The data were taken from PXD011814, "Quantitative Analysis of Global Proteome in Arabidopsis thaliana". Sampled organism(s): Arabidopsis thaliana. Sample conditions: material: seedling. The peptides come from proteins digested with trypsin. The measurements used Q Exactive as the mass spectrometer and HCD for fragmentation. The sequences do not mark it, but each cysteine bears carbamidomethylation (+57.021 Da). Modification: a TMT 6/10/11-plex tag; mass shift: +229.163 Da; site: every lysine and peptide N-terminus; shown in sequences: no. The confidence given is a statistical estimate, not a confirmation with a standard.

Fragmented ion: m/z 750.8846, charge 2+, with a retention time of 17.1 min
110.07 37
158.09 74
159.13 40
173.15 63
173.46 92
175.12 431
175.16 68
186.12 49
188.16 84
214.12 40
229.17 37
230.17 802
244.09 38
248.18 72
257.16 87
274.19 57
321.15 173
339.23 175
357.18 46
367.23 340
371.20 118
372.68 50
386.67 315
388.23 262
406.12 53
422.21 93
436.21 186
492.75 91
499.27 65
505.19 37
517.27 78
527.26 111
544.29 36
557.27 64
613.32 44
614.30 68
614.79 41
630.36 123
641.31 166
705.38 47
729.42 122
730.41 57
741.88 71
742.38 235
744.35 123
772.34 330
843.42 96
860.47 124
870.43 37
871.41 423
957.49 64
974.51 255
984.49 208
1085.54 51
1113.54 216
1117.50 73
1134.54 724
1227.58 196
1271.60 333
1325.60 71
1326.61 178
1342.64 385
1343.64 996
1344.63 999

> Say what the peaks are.
110.07 Imm-H | 158.09 y1-17 | 175.12 y1 | 186.12 internal-NV-28 | 214.12 internal-NV | 230.17 whole tag | 244.09 internal-EN | 257.16 y2-17 | 274.19 y2 | 339.23 a1 | 357.18 internal-LEN | 367.23 b1 | 371.20 y3-17 | 388.23 y3 | 406.12 internal-CNM | 436.21 b5^2 | 492.75 b6^2 | 499.27 a2 | 505.19 internal-CNMV | 517.27 y4 | 527.26 b2 | 557.27 b7^2 | 630.36 y5 | 641.31 b3 | 729.42 y6 | 741.88 prec-18^2 | 742.38 prec-17^2 | 744.35 a4 | 772.34 b4 | 860.47 y7 | 871.41 b5 | 957.49 y8-17 | 974.51 y8 | 984.49 b6 | 1085.54 a7 | 1113.54 b7 | 1117.50 y9-17 | 1134.54 y9 | 1227.58 b8

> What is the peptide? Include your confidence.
{"HCNMVLENVR": 0.99}

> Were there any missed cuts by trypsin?
Zero.